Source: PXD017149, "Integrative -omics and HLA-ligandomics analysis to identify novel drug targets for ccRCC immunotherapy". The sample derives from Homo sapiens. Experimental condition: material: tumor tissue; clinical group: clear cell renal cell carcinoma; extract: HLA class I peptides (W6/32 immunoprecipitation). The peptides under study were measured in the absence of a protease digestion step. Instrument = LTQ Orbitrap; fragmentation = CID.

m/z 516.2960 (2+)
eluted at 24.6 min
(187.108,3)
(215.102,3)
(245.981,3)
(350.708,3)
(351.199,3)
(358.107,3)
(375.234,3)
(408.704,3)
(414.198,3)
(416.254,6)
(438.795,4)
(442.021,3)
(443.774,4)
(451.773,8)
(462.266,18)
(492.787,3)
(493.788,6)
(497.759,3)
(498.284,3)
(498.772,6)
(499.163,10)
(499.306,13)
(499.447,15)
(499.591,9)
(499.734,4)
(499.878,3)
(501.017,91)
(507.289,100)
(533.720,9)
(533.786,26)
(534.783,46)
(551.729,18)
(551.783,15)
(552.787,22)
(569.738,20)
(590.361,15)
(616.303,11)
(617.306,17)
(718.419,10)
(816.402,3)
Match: EAIQKSVTR
Estimated probability: 99%
Modifications: none
Monoisotopic mass: 1030.5771 Da
Precursor error: +0.3 ppm
Matched intensity: 30%
Source protein: Ribonuclease P/MRP protein subunit POP5 (POP5, Q969H6)
Residues: 136-144
Organism: Homo sapiens
Precursor neutral mass: 1030.577 Da
Assignments:
* 350.708 = y6-H2O²⁺
* 351.199 = y6-NH3²⁺
* 375.234 = y3
* 416.254 = y7²⁺
* 451.773 = y8²⁺
* 462.266 = y4
* 507.289 = prec-H2O²⁺
* 590.361 = y5
* 718.419 = y6